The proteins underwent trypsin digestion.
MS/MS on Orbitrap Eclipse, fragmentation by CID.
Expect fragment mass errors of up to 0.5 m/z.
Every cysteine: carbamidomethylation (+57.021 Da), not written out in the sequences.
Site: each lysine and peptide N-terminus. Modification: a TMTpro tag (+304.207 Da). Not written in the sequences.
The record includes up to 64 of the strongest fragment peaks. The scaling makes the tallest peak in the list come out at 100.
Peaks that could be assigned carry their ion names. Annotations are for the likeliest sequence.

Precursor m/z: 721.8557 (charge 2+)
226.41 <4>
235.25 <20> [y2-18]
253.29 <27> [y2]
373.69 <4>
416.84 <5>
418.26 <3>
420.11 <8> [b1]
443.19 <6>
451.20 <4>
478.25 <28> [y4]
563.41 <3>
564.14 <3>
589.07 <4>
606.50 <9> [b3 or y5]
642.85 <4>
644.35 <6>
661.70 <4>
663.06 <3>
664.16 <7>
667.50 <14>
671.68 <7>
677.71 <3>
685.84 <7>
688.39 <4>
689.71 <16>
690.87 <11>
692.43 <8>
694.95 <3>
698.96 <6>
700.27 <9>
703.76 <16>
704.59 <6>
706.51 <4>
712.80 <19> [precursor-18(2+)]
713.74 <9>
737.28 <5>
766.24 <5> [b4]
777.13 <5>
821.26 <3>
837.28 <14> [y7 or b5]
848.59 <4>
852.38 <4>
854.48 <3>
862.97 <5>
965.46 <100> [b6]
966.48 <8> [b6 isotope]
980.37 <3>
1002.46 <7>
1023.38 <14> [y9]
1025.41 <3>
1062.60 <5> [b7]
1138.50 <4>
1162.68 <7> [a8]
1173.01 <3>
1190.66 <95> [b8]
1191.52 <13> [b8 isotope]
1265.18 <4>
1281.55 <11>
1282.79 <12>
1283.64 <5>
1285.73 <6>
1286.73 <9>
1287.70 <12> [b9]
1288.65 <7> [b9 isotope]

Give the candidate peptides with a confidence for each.
DSVCAQPQPH (near certain, 98%)

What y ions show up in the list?
y2, y4 and y9.

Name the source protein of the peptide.
60 kDa lysophospholipase (Aspg, A0JNU3), residues 555 to 564.